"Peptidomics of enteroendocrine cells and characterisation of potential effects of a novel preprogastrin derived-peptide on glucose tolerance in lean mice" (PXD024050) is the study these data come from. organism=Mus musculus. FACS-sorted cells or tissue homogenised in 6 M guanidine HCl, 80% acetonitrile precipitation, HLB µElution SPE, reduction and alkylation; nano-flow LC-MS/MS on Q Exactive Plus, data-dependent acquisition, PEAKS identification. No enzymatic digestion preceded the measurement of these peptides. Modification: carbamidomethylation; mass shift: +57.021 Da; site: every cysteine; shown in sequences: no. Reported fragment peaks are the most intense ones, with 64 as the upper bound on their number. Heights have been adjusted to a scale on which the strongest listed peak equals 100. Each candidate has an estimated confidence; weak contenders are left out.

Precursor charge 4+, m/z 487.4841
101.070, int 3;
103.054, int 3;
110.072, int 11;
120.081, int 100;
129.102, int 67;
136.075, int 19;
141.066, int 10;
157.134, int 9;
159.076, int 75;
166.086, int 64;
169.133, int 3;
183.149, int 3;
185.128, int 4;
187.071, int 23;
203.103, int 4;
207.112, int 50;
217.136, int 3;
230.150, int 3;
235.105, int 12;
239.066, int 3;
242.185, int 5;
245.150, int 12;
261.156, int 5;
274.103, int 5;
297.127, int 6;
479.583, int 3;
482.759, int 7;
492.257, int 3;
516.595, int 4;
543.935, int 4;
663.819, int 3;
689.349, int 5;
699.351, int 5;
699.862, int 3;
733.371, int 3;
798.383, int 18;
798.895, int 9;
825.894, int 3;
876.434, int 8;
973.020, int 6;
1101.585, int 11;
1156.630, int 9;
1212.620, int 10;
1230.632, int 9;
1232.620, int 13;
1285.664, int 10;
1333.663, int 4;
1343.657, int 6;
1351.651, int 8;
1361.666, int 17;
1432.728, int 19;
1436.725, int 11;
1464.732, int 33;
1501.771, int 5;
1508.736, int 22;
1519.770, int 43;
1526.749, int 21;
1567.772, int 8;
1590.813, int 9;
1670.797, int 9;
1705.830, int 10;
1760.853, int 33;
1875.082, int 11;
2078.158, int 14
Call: DASFETKESRKEELMF - highly likely, 90%
Mods: none | Monoisotopic mass: 1945.9091 Da | Mass error: -0.9 ppm | Share of listed intensity explained: 38% | Bonds covered: 6 of 15 | Organism: Mus musculus | Order taken from the database: D1-A2, T6-L14
Fragment matches:
101.070, int 3 n/a;
103.054, int 3 n/a;
110.072, int 11 n/a;
120.081, int 100 imm. F;
129.102, int 67 n/a;
136.075, int 19 n/a;
141.066, int 10 n/a;
157.134, int 9 n/a;
159.076, int 75 a2+;
166.086, int 64 y1+;
169.133, int 3 n/a;
183.149, int 3 n/a;
185.128, int 4 n/a;
187.071, int 23 b2+;
203.103, int 4 n/a;
207.112, int 50 n/a;
217.136, int 3 n/a;
230.150, int 3 n/a;
235.105, int 12 n/a;
239.066, int 3 n/a;
242.185, int 5 n/a;
245.150, int 12 n/a;
261.156, int 5 n/a;
274.103, int 5 b3+;
297.127, int 6 y2+;
479.583, int 3 n/a;
482.759, int 7 n/a;
492.257, int 3 n/a;
516.595, int 4 n/a;
543.935, int 4 n/a;
663.819, int 3 n/a;
689.349, int 5 n/a;
699.351, int 5 y11++;
699.862, int 3 n/a;
733.371, int 3 n/a;
798.383, int 18 n/a;
798.895, int 9 n/a;
825.894, int 3 b14++;
876.434, int 8 n/a;
973.020, int 6 n/a;
1101.585, int 11 n/a;
1156.630, int 9 n/a;
1212.620, int 10 n/a;
1230.632, int 9 n/a;
1232.620, int 13 n/a;
1285.664, int 10 n/a;
1333.663, int 4 n/a;
1343.657, int 6 n/a;
1351.651, int 8 n/a;
1361.666, int 17 n/a;
1432.728, int 19 n/a;
1436.725, int 11 n/a;
1464.732, int 33 n/a;
1501.771, int 5 n/a;
1508.736, int 22 y12-H2O+;
1519.770, int 43 n/a;
1526.749, int 21 y12+;
1567.772, int 8 n/a;
1590.813, int 9 n/a;
1670.797, int 9 n/a;
1705.830, int 10 n/a;
1760.853, int 33 y14+;
1875.082, int 11 n/a;
2078.158, int 14 n/a